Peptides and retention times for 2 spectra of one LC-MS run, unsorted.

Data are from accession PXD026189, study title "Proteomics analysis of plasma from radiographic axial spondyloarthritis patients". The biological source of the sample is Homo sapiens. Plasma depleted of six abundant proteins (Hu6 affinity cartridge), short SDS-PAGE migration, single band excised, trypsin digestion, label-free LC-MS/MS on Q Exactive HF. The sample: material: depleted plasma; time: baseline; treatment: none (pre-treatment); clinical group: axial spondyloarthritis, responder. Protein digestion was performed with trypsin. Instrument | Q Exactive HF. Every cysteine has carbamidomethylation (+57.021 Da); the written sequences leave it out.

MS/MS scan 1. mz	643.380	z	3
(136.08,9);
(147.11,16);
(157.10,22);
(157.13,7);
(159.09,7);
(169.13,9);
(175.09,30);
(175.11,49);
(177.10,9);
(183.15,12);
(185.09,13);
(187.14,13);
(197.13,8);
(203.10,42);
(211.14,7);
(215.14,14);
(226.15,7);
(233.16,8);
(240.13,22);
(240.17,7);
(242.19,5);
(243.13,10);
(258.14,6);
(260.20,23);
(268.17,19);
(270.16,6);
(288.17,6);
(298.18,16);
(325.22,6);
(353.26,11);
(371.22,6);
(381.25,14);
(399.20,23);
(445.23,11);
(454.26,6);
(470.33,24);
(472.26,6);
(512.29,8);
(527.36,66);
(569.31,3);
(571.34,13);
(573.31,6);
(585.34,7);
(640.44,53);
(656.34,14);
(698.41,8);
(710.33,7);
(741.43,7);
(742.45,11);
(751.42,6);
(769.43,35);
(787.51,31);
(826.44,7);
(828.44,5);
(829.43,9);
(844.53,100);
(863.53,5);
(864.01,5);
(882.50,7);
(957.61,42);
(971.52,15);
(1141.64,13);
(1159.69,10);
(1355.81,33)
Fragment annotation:
147.11: y1
260.20: y2
187.14: y3^2+
470.33: y4
527.36: y5
640.44: y6
787.51: y7
844.53: y8
957.61: y9
1159.69: y10
1355.81: y12
742.45: y13^2+
203.10: b2
445.23: b4
971.52: b8
242.19: y2-H2O
185.09: b2-H2O
298.18: b3-H2O
175.11: a2
169.13: PV-CO internal
183.15: PI-CO internal
197.13: PV internal
211.14: PI internal
215.14: TI internal
226.15: KP internal
240.13: EK-H2O internal
243.13: IE internal
258.14: EK internal
268.17: LGP internal
325.22: KPV internal
381.25: LGPI internal
399.20: PVW[+15.9949] internal
454.26: EKPV internal
512.29: PVW[+15.9949]L internal
569.31: PVW[+15.9949]LG internal
159.09: W immonium
First choice: TTIEKPVW[+15.9949]LGFLGPIIK 90%
Eluted at 81.6 min

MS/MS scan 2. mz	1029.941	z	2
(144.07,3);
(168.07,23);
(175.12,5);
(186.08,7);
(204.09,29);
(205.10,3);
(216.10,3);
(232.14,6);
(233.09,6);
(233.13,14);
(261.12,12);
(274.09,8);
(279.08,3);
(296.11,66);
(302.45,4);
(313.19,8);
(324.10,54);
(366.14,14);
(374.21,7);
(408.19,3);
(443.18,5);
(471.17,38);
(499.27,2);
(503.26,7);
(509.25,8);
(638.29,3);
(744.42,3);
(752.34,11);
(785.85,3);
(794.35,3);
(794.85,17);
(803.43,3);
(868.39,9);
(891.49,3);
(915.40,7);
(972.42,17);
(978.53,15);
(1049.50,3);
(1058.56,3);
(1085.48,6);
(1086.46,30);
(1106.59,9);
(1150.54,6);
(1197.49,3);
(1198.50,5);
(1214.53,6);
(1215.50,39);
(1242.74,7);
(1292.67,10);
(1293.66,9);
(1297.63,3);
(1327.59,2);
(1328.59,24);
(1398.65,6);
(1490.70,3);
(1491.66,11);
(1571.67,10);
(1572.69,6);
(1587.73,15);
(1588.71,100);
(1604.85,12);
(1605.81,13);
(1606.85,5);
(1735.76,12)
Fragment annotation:
175.12: y1
232.14: y2
509.25: y4
638.29: y5
752.34: y6
915.40: y7
972.42: y8
1086.46: y9
1215.50: y10
1328.59: y11
1491.66: y12
1588.71: y13
794.85: y13^2+
1735.76: y14
868.39: y14^2+
324.10: b2
471.17: b3
1197.49: y10-H2O
1571.67: y13-NH3
785.85: y13-H2O^2+
296.11: a2
443.18: a3
233.13: PY-CO internal
261.12: PY internal
374.21: PYL internal
408.19: YFP internal
First choice: CYFPYLENGYNQ[+0.9840]NYGR 95%
Eluted at 72.3 min